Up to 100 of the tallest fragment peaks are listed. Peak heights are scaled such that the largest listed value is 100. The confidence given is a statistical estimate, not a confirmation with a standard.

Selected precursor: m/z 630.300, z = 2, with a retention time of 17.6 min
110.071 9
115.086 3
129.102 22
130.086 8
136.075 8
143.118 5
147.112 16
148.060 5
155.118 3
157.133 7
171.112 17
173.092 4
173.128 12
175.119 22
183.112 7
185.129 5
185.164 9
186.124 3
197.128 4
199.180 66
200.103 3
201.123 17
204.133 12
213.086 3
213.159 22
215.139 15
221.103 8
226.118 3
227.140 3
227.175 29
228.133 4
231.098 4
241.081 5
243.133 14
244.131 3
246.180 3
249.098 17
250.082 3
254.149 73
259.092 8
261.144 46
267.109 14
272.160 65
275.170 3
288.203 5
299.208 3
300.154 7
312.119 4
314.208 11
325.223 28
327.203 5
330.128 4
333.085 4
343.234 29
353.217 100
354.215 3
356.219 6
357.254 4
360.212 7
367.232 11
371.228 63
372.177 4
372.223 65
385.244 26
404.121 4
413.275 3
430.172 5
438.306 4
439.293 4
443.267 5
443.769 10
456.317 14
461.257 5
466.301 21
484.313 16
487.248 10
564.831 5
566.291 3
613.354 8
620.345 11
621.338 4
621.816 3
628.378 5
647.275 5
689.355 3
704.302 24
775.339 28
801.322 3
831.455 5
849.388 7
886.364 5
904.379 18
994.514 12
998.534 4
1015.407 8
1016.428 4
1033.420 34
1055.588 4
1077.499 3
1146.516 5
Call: LLEEAGC[Carbamidomethyl]DPAGK
Est. probability: 99%
Modifications: carbamidomethylation on C7
Cleavages seen: 11 of 11
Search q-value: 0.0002
Neutral mass: 1258.585 Da
Peak assignments:
129.102  y1-H2O
130.086  y1-NH3
147.112  y1
186.124  y2-H2O
199.180  a2
204.133  y2
226.118  int. PAG
227.175  b2
275.170  y3
312.119  int. EEA-H2O
330.128  int. EEA
333.085  int. GC[Carbamidomethyl]D
354.215  y4-H2O
356.219  b3
372.177  int. LEE
372.223  y4
404.121  int. AGC[Carbamidomethyl]D
487.248  y5
647.275  y6
704.302  y7
775.339  y8
886.364  y9-H2O
904.379  y9
1015.407  y10-H2O
1033.420  y10
1146.516  y11

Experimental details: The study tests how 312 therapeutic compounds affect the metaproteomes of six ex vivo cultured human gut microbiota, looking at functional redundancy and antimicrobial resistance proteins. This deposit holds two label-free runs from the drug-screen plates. Proteins were digested with trypsin. How were the spectra acquired? On Orbitrap Exploris 480, using HCD.